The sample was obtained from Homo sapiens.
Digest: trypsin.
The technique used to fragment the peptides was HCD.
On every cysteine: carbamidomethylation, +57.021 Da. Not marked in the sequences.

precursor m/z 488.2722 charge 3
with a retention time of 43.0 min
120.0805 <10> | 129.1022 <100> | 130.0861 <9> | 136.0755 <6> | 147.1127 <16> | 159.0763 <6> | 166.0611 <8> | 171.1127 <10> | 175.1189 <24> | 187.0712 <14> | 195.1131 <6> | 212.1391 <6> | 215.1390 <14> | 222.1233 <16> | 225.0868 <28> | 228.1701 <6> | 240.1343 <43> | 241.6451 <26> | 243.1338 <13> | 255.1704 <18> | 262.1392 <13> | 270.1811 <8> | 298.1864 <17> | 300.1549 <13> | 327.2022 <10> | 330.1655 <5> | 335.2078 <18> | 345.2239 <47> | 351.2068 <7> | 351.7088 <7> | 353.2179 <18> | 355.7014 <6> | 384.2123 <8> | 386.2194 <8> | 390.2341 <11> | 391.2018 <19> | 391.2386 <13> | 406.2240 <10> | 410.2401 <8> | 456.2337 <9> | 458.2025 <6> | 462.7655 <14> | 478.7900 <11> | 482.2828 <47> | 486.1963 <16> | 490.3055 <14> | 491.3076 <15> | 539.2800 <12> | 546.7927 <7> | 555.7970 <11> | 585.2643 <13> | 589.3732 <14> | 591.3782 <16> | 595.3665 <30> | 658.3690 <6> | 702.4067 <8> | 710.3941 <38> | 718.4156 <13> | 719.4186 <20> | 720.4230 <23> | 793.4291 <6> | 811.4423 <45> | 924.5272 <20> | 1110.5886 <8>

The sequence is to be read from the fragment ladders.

Precursor m/z 488.2722, charge 3+, neutral mass 1461.795 Da.

y ions, from the C-terminus, starting at water plus a proton (19.018):
y1 175.1189: +156.1011 = R
y3 345.2239: +170.1050 = tentatively A + V, or G + L/I, order unknown
y4 482.2828: +137.0589 = H
y5 595.3665: +113.0837 = L/I
y6 710.3941: +115.0276 = D
y7 811.4423: +101.0482 = T
y8 924.5272: +113.0849 = L/I
y ion 1110.5886: +186.0614 = tentatively W, or A + D, or E + G, order unknown
From the final y ion to the whole peptide (MH+): 352.21 = an unassigned stretch

The b-ion series, read from the N-terminus, with a start of 1.007 (one proton):
b ion 240.1343: +239.1270 = an unassigned stretch
b ion 353.2179: +113.0836 = L/I
b ion 410.2401: +57.0222 = G
b ion 539.2800: +129.0399 = E

Reading, N- to C-terminus: {239.1270}LGELTDLH{170.1050}R (unresolved stretches are given as masses). Mass does not tell L from I, so L stands for either.

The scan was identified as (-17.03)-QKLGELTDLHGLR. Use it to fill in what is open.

239.1270: (-17.03)-QK, 239.127 by calculation
170.1050: GL, 170.106 by calculation
Calculated mass 1461.794 Da; observed 1461.795 Da.

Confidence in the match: 99%
Assigned peaks: 175.1189 -> y(1) | 345.2239 -> y(3) | 482.2828 -> y(4) | 241.6451 -> y(4)++ | 595.3665 -> y(5) | 298.1864 -> y(5)++ | 710.3941 -> y(6) | 355.7014 -> y(6)++ | 811.4423 -> y(7) | 406.2240 -> y(7)++ | 924.5272 -> y(8) | 462.7655 -> y(8)++ | 1110.5886 -> y(10) | 555.7970 -> y(10)++ | 240.1343 -> b(2) | 353.2179 -> b(3) | 410.2401 -> b(4) | 539.2800 -> b(5) | 793.4291 -> y(7)-H2O | 546.7927 -> y(10)-H2O++ | 222.1233 -> b(2)-H2O | 335.2078 -> b(3)-H2O | 212.1391 -> a(2) | 159.0763 -> int GE-CO | 171.1127 -> int LG | 187.0712 -> int GE | 215.1390 -> int LT | 243.1338 -> int EL | 300.1549 -> int LGE | 330.1655 -> int LTD